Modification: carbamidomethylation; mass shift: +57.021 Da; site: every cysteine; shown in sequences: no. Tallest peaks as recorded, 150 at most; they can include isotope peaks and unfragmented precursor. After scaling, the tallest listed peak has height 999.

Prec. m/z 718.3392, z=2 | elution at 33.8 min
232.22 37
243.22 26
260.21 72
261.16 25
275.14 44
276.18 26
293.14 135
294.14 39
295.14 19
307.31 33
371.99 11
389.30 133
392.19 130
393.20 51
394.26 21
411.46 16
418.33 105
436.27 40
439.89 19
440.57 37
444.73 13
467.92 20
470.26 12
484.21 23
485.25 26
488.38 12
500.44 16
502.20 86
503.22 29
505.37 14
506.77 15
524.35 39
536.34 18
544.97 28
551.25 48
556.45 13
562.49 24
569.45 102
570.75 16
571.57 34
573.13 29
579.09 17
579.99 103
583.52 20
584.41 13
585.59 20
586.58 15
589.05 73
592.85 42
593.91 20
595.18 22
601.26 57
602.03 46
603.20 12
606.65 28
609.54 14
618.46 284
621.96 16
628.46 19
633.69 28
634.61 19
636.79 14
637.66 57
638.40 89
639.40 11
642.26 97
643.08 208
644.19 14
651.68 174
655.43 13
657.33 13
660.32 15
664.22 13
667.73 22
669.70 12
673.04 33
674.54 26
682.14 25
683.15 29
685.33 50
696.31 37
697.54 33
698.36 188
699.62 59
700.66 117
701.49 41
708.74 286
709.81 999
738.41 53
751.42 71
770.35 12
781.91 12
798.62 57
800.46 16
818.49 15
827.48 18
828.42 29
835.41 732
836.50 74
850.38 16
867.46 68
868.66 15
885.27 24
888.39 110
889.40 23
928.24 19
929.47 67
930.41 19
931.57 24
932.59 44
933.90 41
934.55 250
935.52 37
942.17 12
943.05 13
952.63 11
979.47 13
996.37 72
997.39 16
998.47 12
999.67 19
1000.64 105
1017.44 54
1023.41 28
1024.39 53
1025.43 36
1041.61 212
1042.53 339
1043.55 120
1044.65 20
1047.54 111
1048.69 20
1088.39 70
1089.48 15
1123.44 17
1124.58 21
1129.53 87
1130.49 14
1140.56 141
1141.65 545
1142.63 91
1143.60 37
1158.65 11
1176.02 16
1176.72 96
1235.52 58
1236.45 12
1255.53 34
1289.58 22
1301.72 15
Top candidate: CVELVHEEMQR[+6.0201], probability 99%
Modified residues: a heavy SILAC label on R11
Molecular formula: C52[13C]6H96N18O20S2
Bond coverage: 8 of 10
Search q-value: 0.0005
From protein: Dynamin-1-like protein (Dnm1l, Q8K1M6)
Protein positions: 431-441
Species: Mus musculus
Measured neutral mass: 1434.664 Da
Residues whose order the peaks leave open: E8-Q10
Assigned peaks: 232.22 a2+, 260.21 b2+, 389.30 b3+, 418.33 y6++, 484.21 b4-H2O+, 502.20 b4+, 503.22 b4+ iso1, 569.45 y4+, 579.99 y9-H2O++, 601.26 b5+, 638.40 y10++, 698.36 y5+, 709.81 p-H2O++, 738.41 b6+, 835.41 y6+, 836.50 y6+ iso1, 867.46 b7+, 934.55 y7+, 935.52 y7+ iso1, 1047.54 y8+, 1048.69 y8+ iso1, 1176.72 y9+, 1255.53 b10+

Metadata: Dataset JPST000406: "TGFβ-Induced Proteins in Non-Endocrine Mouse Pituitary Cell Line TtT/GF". Sample origin: Mus musculus. Enzyme: trypsin. Instrument of acquisition: LTQ Orbitrap. Fragments were measured at unit resolution, so match them within 0.5 m/z.